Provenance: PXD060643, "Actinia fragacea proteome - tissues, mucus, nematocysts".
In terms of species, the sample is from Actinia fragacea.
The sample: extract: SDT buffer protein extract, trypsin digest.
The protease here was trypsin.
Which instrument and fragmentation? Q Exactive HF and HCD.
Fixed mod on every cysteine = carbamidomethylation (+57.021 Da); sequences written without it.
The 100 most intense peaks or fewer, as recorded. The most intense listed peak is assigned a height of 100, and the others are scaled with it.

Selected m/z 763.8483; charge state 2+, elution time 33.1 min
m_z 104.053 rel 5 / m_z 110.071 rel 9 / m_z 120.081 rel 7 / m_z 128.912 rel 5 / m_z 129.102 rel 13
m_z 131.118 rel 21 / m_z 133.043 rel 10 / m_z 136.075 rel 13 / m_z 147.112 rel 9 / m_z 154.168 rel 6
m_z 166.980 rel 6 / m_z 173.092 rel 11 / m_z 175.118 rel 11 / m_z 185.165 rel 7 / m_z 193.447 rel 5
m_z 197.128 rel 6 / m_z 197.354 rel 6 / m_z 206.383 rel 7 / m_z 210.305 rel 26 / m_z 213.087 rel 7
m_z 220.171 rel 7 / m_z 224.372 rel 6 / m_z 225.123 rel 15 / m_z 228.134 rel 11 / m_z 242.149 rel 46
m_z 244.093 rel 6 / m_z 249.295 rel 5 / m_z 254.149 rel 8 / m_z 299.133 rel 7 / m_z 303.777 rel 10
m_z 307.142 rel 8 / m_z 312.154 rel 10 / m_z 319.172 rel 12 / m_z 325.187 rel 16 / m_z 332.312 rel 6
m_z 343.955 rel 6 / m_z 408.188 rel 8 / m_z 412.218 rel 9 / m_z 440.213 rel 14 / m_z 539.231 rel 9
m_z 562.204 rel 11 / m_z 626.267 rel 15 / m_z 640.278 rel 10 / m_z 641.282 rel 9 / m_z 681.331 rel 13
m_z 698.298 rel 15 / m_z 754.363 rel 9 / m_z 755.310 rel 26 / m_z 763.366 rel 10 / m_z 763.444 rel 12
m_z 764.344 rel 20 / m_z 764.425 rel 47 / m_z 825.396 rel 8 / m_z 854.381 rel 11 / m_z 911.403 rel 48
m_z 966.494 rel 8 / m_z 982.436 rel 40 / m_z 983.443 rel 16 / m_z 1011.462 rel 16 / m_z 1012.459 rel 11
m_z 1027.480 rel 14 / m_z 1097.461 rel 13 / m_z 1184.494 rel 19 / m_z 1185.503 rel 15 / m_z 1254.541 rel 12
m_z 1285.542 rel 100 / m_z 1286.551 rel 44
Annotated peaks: imm F (120.081); imm C(cam) (133.043); y_1 (175.118); b_2-NH3 (225.123); int. AGV (228.134); b_2 (242.149); int. DAG (244.093); y_3 (319.172); b_3-H2O (325.187); b_4-H2O (412.218); y_5 (626.267); y_13-H2O^2 (698.298); b_8-H2O (754.363); y_6 (755.310); y_7 (854.381); y_8 (911.403); y_9 (982.436); y_9 iso1 (983.443); y_10 (1097.461); y_11 (1184.494); y_11 iso1 (1185.503); y_12 (1285.542); y_12 iso1 (1286.551)
Hits:
  IQTSDAGVECFGSR (99%)
Modified residues: only the fixed ones | Molecular formula: C62H99N19O24S | Theoretical neutral mass: 1525.6831 Da | Error: -0.7 ppm | Share of listed intensity explained: 52% | Order not shown by the fragments: I1-Q2, C10-F11, G12-S13